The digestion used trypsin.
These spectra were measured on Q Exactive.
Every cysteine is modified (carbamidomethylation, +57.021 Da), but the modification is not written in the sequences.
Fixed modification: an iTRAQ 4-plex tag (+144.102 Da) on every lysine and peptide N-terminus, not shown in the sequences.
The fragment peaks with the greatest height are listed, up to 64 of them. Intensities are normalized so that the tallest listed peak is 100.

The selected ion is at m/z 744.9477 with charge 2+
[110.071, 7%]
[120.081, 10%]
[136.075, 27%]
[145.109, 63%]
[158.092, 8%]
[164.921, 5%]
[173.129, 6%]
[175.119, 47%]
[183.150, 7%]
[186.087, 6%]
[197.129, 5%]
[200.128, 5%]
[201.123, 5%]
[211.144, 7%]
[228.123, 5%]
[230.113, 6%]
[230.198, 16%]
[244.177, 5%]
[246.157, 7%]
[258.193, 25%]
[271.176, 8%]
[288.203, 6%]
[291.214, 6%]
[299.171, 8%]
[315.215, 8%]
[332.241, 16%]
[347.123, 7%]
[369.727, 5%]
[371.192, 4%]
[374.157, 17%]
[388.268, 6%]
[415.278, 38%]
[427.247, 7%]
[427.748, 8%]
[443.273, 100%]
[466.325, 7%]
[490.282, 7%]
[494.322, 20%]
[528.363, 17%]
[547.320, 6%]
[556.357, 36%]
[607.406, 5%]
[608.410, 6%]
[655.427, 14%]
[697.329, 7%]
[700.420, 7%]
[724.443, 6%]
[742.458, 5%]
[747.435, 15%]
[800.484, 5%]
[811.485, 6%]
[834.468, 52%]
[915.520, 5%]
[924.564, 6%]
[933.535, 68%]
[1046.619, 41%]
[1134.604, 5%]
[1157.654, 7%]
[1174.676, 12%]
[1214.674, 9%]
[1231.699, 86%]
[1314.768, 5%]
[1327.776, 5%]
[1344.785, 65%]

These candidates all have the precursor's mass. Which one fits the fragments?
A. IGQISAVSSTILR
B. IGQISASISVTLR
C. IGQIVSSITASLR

C, i.e. IGQIVSSITASLR. How many b and y ions does each candidate match? 11 for A, 11 for B and 16 for C.

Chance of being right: 99%
What each peak is:
whole tag 145.11
y1-NH3 158.09
int SI-CO 173.13
y1 175.12
int GQ 186.09
int SI 201.12
a1 230.20
b1 258.19
y2-NH3 271.18
y2 288.20
int GQI 299.17
b2 315.22
a3 415.28
b3 443.27
a4 528.36
y5 547.32
b4 556.36
b5 655.43
b6-H2O 724.44
b6 742.46
y7 747.44
b7-H2O 811.49
y8 834.47
y9-H2O 915.52
b8-H2O 924.56
y9 933.54
y10 1046.62
y11-NH3 1157.65
y11 1174.68
y12-NH3 1214.67
y12 1231.70
b12 1314.77